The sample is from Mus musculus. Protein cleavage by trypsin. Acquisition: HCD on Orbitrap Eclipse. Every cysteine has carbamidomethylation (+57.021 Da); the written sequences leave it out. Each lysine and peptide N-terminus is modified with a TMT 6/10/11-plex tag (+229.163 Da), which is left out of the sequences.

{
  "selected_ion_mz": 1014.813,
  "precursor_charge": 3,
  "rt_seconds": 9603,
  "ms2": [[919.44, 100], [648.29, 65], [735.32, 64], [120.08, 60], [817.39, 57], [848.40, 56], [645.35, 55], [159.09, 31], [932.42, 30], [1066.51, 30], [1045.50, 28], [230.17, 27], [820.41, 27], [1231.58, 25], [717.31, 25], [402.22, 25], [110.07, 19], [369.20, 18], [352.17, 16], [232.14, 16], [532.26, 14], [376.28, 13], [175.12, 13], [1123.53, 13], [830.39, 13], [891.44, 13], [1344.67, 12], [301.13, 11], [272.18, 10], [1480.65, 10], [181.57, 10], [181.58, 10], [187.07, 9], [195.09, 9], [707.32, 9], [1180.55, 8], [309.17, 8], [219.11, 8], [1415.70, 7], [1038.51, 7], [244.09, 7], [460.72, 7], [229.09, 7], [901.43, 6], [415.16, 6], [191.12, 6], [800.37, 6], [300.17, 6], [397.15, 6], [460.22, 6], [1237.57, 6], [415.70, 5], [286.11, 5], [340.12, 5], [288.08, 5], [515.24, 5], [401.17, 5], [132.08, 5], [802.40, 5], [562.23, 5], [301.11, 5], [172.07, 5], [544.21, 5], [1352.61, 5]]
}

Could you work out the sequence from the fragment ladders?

At charge 3+, a precursor m/z of 1014.813 gives a neutral mass of 3041.417 Da.

Start at 19.018 (water plus a proton) and follow the y series from the C-terminus:
y1 175.12: +156.10 = R
y2 232.14: +57.02 = G
y3 369.20: +137.06 = H
y4 532.26: +163.06 = Y
y5 645.35: +113.09 = L/I
y7 817.39: +172.04 = a gap that fits D + G (order open)
y8 932.42: +115.03 = D
y9 1045.50: +113.08 = L/I
y10 1231.58: +186.08 = W
y11 1344.67: +113.09 = L/I
y12 1415.70: +71.03 = A
From the last y ion to the intact peptide (MH+): 1626.72 = residues not identified by this step

Reading from the N-terminal end, the b series starts at a proton (1.007):
b2 402.22: +401.21 = a gap that fits D + G, after taking off the terminal +229.16 (order open)
b4 648.29: +246.07 = a gap that fits D + M (order open)
b5 735.32: +87.03 = S
b6 848.40: +113.08 = L/I
b7 919.44: +71.04 = A
b8 1066.51: +147.07 = F
b9 1123.53: +57.02 = G
b10 1180.55: +57.02 = G
b11 1237.57: +57.02 = G
b? 1480.65: +243.08 = a gap that fits D + Q, or E + N (order open)

From b 1480.65, y 1415.70 and the neutral mass: 147.08 = F

Putting the steps together: {401.21}{246.07}SLAFGGG{243.08}FALWLD{172.04}LYHGR. This is not a full sequence. Any L could be I.

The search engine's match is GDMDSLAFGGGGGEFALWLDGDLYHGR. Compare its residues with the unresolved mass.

401.21 Da is [TMT6plex]-GD, whose residues add up to 401.211.
246.07 Da is MD, whose residues add up to 246.067.
243.08 Da is GGE, whose residues add up to 243.086.
172.04 Da is GD, whose residues add up to 172.048.
The peptide's calculated mass is 3041.418 Da.

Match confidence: very strong
Labelled peaks: [(175.12, "y1"), (232.14, "y2"), (369.20, "y3"), (532.26, "y4"), (645.35, "y5"), (817.39, "y7"), (932.42, "y8"), (1045.50, "y9"), (1231.58, "y10"), (1344.67, "y11"), (1415.70, "y12"), (402.22, "b2"), (648.29, "b4"), (735.32, "b5"), (848.40, "b6"), (919.44, "b7"), (1066.51, "b8"), (1123.53, "b9"), (1180.55, "b10"), (1237.57, "b11"), (1480.65, "b14"), (352.17, "y3-NH3"), (515.24, "y4-NH3"), (800.37, "y7-NH3"), (717.31, "b5-H2O"), (830.39, "b6-H2O"), (901.43, "b7-H2O"), (707.32, "a5"), (820.41, "a6"), (891.44, "a7"), (1038.51, "a8"), (172.07, "GGG internal"), (187.07, "GE internal"), (191.12, "AF-CO internal"), (195.09, "HG internal"), (219.11, "AF internal"), (229.09, "GGGG internal"), (244.09, "GGE internal"), (272.18, "LW-CO internal"), (288.08, "DGD internal"), (300.17, "LW internal"), (301.11, "GGGE internal"), (301.13, "YH internal"), (401.17, "LDGD internal"), (110.07, "imm. H"), (120.08, "imm. F"), (159.09, "imm. W"), (230.17, "intact tag")]